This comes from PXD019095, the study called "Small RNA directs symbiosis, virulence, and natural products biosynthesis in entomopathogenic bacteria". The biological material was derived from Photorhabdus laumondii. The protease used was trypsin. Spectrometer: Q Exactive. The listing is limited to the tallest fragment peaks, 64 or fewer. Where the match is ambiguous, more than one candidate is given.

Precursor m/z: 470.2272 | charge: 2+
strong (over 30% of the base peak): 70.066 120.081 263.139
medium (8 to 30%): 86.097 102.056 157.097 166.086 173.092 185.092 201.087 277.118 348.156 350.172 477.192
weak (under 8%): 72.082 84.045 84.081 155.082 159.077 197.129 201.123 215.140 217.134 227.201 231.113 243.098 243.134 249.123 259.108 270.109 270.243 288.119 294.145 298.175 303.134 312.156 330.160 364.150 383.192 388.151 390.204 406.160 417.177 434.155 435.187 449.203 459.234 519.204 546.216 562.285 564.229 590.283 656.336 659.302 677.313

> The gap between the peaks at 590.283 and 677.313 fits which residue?
A difference of 87.030 is observed; it matches serine (S), residue mass 87.032.

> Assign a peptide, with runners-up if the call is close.
AEFEISPF (99%)

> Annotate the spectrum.
- y1, 166.09
- y2, 263.14
- y3, 350.17
- b2, 201.09
- b3, 348.16
- b5, 590.28
- b6, 677.31
- b6-H2O, 659.30
- a2, 173.09
- a5, 562.29
- SP-CO internal, 157.10
- SP internal, 185.09
- IS internal, 201.12
- EI-CO internal, 215.14
- EI internal, 243.13
- EF-CO internal, 249.12
- EF-H2O internal, 259.11
- EF internal, 277.12
- ISP internal, 298.18
- EFE-H2O internal, 388.15
- FEI internal, 390.20
- EFE internal, 406.16
- immonium P, 70.07
- immonium E-H2O, 84.05
- immonium L/I, 86.10
- immonium E, 102.06
- immonium F, 120.08

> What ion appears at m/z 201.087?
Peak m/z 201.087 -> b2: the first 2 residues (AE), charge 1+.

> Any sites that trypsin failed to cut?
Zero.